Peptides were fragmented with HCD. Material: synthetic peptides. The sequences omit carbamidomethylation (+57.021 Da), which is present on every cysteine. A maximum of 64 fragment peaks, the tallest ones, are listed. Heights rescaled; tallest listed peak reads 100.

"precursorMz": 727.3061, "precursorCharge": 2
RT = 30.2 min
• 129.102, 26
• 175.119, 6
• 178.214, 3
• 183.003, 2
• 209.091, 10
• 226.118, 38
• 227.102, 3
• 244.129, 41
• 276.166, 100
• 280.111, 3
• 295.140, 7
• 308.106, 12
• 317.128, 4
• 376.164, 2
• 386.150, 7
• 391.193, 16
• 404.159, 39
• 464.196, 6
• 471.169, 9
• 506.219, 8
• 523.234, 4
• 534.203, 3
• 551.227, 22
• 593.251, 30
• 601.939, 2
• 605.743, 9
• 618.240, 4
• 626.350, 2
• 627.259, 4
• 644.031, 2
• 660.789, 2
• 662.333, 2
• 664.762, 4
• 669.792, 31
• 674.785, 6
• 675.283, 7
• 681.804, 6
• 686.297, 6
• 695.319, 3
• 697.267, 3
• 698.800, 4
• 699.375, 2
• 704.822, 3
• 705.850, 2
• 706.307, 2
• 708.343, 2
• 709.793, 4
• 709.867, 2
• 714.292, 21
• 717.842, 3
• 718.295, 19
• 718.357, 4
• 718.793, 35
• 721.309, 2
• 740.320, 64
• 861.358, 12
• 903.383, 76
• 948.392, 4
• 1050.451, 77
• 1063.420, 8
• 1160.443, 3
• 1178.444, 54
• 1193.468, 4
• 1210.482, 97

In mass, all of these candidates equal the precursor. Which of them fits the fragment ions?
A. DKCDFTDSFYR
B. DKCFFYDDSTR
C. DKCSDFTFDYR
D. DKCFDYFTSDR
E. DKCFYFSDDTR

Best fit: E

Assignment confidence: secure
Annotated peaks:
175.119	y1
276.166	y2
391.193	y3
506.219	y4
593.251	y5
740.320	y6
903.383	y7
1050.451	y8
1210.482	y9
605.743	y9++
669.792	y10++
244.129	b2
404.159	b3
551.227	b4
714.292	b5
861.358	b6
948.392	b7
1063.420	b8
1178.444	b9
660.789	y10-H2O++
226.118	b2-H2O
227.102	b2-NH3
386.150	b3-H2O
534.203	b4-NH3
697.267	b5-NH3
1160.443	b9-H2O
376.164	a3
523.234	a4
686.297	a5
718.295	p-H2O++
718.793	p-NH3++
280.111	internal-CF-CO
308.106	internal-CF
471.169	internal-CFY
618.240	internal-CFYF